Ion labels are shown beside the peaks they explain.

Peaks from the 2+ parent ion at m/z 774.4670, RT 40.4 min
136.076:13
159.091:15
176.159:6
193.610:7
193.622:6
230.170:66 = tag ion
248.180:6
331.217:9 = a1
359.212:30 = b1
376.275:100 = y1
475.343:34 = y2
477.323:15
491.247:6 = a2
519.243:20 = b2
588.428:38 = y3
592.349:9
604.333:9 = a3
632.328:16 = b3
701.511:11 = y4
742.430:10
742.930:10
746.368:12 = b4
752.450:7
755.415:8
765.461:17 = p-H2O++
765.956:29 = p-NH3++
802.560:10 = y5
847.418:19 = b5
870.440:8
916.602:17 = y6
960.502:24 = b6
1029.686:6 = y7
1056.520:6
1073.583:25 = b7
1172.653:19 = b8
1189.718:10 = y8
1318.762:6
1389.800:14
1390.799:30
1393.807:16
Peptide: [+229.1629]-EC[+57.0215]INTILVK[+229.1629]
Assignment confidence: 99%
Next best: none
Mods: a TMT 6/10/11-plex tag on the N-terminus, carbamidomethylation on C2 and a TMT 6/10/11-plex tag on K9
Formula: C63[13C]8H124N14[15N]2O19S
Error: +2.3 ppm
Explained intensity: 73%
Bond coverage: 8 of 8
Order not shown by the fragments: none

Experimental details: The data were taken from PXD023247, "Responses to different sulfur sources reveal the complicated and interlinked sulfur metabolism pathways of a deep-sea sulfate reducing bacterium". Sample from Oceanidesulfovibrio marinus. Experimental condition: run type: fraction series; strain: CS1; material: cells. The sample was digested using trypsin. Recorded with HCD fragmentation (instrument: Q Exactive Plus).